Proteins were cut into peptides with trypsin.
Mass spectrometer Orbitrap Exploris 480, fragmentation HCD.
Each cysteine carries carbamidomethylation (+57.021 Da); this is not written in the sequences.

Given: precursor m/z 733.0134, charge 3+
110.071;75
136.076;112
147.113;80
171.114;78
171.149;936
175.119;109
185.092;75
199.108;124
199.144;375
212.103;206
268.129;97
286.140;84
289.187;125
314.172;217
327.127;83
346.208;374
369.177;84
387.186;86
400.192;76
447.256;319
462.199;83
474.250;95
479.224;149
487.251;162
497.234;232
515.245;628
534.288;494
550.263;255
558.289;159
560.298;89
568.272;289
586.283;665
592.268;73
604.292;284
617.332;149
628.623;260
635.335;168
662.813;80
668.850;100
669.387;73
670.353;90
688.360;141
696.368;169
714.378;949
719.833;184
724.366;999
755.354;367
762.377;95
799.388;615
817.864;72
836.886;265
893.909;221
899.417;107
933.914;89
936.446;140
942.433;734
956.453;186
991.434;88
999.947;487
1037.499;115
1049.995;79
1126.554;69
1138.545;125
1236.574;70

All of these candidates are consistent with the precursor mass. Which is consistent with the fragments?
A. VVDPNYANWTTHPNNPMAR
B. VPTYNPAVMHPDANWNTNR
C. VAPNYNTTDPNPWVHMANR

The answer is A.

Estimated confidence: confident, 99%
Peak identities:
ion	m/z
y1	175.119
y4	474.250
y7	799.388
y8	936.446
y9	1037.499
y10	1138.545
y11 2+	662.813
y12 2+	719.833
y13 2+	755.354
y14 2+	836.886
y15 2+	893.909
y16 2+	942.433
y16 3+	628.623
y17 2+	999.947
b2	199.144
b3	314.172
y5-NH3 2+	286.140
y16-NH3 2+	933.914
y17-NH3 2+	991.434
a2	171.149
immonium H	110.071
immonium Y	136.076